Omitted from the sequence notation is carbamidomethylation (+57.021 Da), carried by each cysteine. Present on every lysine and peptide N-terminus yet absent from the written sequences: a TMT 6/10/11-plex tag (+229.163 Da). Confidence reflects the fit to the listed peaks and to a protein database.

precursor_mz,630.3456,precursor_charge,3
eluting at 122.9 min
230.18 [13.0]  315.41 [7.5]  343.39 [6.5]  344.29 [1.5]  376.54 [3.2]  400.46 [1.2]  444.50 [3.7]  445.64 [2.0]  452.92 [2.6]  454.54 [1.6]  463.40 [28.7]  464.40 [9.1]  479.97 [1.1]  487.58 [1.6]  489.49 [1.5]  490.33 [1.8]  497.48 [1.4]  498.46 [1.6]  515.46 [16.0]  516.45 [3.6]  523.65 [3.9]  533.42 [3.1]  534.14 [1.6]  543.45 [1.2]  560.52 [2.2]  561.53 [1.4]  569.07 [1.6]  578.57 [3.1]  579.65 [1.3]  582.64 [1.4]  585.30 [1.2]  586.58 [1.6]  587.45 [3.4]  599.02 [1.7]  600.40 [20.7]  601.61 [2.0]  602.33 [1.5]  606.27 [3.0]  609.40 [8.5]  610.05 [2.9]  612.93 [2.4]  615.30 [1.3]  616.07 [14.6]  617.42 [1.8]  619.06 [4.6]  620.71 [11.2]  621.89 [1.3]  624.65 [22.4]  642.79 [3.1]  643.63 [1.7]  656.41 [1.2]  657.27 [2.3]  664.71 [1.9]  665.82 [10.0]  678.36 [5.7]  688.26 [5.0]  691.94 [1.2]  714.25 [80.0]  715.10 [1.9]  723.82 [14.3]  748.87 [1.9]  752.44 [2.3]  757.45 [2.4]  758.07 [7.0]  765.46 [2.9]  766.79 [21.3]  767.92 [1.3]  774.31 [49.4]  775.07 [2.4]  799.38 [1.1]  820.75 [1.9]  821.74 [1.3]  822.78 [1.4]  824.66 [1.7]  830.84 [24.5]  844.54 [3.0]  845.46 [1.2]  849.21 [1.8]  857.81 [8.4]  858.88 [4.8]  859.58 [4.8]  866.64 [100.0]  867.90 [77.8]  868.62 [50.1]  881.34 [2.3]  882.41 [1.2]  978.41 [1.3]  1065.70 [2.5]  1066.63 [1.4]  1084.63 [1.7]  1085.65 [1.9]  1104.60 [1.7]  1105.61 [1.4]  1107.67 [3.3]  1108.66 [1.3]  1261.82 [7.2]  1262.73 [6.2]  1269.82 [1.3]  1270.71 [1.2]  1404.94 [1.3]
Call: LTAIPVSAFCDSK, carrying a sodium ion in place of a proton (+21.982 Da) at an undetermined site
Estimated probability: 0.90
Precursor neutral mass: 1888.015 Da
Fragment matches:
m/z 315.41: a1
m/z 343.39: b1
m/z 444.50: b2
m/z 463.40: y2
m/z 464.40: y2 isotope
m/z 515.46: b3
m/z 516.45: b3 isotope
m/z 533.42: y7 2+
m/z 600.40: y3
m/z 624.65: precursor-H2O 3+
m/z 714.25: b11 2+
m/z 723.82: y11 2+
m/z 757.45: b12 2+
m/z 774.31: y12 2+
m/z 1065.70: y7
m/z 1066.63: y7 isotope

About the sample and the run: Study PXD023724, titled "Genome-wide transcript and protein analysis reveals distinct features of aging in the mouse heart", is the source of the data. The sample originates from Mus musculus. The sample: strain: Diversity Outbred; material: heart; mixed in run: 10 mice of ages 6, 12 and 18 months, both sexes. The peptides come from proteins digested with trypsin. Mass spectrometer Orbitrap Fusion, fragmentation CID. Expect fragment mass errors of up to 0.5 m/z.